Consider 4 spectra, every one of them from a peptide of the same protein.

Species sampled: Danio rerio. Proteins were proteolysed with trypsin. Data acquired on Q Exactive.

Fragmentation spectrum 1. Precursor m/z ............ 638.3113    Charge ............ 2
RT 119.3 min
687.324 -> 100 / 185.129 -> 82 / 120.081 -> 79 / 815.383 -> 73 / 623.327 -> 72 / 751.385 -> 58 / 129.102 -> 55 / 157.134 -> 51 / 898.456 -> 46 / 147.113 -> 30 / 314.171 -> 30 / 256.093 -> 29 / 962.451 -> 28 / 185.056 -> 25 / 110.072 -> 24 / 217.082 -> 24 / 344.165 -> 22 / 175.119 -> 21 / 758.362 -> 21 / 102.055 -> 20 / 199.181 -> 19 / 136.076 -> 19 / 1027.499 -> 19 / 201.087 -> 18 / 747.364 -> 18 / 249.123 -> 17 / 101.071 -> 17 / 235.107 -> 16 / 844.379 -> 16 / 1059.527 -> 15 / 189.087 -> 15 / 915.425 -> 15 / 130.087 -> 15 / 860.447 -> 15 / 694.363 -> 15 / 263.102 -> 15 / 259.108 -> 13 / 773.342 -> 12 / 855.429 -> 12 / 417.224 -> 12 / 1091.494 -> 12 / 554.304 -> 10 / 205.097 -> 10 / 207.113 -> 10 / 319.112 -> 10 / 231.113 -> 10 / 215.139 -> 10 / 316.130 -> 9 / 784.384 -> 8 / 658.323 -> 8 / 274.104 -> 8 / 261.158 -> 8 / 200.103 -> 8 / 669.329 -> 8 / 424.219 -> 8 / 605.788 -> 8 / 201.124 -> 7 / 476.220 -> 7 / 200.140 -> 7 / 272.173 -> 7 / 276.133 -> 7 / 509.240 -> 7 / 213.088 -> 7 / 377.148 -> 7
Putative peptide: LAEFGAPNM(+15.99)GPR (high, 99%)
Peak labels: {"102.055": "immonium E", "120.081": "immonium F", "157.134": "a2", "175.119": "y1", "185.129": "b2", "272.173": "y2", "276.133": "int FGA", "314.171": "b3", "344.165": "y6(2+)", "623.327": "y6-64", "687.324": "y6", "694.363": "y7-64", "751.385": "y8-64", "758.362": "y7", "815.383": "y8", "898.456": "y9-64", "962.451": "y9", "1027.499": "y10-64", "1091.494": "y10"}

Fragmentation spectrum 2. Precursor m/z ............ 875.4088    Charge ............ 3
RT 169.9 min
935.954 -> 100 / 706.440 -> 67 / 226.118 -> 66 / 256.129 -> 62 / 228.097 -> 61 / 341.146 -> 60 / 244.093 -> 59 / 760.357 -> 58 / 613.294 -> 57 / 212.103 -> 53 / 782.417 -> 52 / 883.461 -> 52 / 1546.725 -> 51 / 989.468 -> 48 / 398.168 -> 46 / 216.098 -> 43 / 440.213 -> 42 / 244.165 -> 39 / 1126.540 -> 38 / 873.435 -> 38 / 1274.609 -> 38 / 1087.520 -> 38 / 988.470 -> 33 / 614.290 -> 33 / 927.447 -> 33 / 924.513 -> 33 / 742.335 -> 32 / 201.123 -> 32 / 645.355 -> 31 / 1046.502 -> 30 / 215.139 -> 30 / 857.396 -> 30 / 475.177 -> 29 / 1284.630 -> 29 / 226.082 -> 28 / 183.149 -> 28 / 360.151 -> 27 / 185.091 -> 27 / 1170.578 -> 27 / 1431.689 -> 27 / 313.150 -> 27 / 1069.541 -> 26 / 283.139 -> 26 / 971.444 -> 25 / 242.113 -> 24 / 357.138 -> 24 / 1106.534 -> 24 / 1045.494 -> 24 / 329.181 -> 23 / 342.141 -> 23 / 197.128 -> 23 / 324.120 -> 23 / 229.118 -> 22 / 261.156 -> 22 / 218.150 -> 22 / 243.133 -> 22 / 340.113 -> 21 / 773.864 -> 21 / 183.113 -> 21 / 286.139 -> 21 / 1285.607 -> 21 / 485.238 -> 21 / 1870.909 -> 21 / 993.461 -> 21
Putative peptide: (+42.01)-ANEGPQDPNIDFNTWTHGELQAK (high, 99%)
Peak labels: {"201.123": "y2-17", "218.150": "y2", "228.097": "b2", "283.139": "int GPQ", "329.181": "y3-17", "340.113": "b3-17", "341.146": "int PQD", "357.138": "b3", "398.168": "int NEGP", "440.213": "int DPNI", "645.355": "y6", "773.864": "y13(2+)", "782.417": "y7", "883.461": "y8", "927.447": "y16-17(2+)", "935.954": "y16(2+)", "993.461": "y17(2+)", "1069.541": "y9", "1170.578": "y10", "1284.630": "y11", "1431.689": "y12", "1546.725": "y13", "1870.909": "y16"}

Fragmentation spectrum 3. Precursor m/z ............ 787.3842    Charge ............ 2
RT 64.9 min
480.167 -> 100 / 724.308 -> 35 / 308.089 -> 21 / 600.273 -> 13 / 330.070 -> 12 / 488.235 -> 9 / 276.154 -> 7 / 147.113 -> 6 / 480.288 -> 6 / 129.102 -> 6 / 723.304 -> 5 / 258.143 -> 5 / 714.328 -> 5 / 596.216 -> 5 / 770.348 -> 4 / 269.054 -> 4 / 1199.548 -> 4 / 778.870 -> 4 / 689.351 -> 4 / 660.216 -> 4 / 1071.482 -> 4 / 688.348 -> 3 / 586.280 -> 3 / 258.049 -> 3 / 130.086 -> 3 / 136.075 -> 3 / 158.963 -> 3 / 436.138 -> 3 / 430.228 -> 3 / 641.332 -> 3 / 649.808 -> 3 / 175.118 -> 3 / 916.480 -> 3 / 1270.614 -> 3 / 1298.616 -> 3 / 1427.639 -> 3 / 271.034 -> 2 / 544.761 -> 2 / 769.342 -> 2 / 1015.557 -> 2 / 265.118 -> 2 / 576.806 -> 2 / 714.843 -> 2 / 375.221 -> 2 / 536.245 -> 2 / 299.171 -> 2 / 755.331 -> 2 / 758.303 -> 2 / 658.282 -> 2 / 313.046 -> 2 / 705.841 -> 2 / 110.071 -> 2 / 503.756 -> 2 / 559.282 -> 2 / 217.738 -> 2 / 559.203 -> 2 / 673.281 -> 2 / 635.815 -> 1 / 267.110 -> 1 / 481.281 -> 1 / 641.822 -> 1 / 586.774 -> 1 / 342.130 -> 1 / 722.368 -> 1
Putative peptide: YEEHVREQQVEK (high, 99%)
Peak labels: {"110.071": "immonium H", "129.102": "y1-18", "130.086": "y1-17", "136.075": "immonium Y", "147.113": "y1", "258.143": "y2-18", "265.118": "a2", "276.154": "y2", "375.221": "y3", "536.245": "b8(2+)", "576.806": "y9(2+)", "600.273": "b9(2+)", "641.332": "y10(2+)", "649.808": "b10(2+)", "658.282": "b5", "714.328": "b11(2+)", "778.870": "parent-17(2+)", "916.480": "y7", "1015.557": "y8", "1071.482": "b8", "1199.548": "b9", "1270.614": "a10", "1298.616": "b10", "1427.639": "b11"}

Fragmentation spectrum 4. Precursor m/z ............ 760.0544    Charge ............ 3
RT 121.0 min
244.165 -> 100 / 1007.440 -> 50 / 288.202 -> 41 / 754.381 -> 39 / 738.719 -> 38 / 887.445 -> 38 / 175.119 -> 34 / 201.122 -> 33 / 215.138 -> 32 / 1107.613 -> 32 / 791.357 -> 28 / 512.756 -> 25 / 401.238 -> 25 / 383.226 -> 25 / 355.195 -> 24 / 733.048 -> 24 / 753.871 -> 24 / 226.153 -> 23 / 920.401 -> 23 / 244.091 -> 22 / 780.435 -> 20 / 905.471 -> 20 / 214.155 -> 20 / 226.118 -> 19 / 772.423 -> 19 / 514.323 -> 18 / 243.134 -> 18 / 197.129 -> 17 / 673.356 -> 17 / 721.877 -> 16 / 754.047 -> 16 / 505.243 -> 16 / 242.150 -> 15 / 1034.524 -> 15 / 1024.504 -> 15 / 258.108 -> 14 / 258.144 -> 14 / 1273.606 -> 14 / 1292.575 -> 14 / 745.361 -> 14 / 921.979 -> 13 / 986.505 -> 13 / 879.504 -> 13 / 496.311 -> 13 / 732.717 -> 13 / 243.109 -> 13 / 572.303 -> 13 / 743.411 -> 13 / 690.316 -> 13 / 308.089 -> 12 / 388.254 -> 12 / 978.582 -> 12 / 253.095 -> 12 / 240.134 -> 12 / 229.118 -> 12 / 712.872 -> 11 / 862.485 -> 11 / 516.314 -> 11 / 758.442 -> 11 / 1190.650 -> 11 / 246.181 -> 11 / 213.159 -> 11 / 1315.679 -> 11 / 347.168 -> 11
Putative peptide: QLVARPDVVEM(+15.99)HDVTAQEPK (high, 99%)
Peak labels: {"214.155": "a2", "226.153": "y2-18", "242.150": "b2", "244.165": "y2", "355.195": "y3-18", "512.756": "y9(2+)", "572.303": "y5", "673.356": "y6", "738.719": "parent-64(3+)", "745.361": "b13-17(2+)", "753.871": "b13(2+)", "754.047": "parent-18(3+)", "754.381": "parent-17(3+)", "772.423": "y7", "780.435": "b7", "862.485": "b8-17", "879.504": "b8", "887.445": "y8", "1024.504": "y9", "1107.613": "b10", "1190.650": "b11-64"}

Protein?
Splicing factor 3B subunit 2 (sf3b2, A7YT51).

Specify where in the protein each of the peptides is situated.
ANEGPQDPNIDFNTWTHGELQAK (2-24), LAEFGAPNMGPR (25-36), QLVARPDVVEMHDVTAQEPK (392-411), YEEHVREQQVEK (776-787).

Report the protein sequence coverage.
They cover 67 of 825 residues (8%).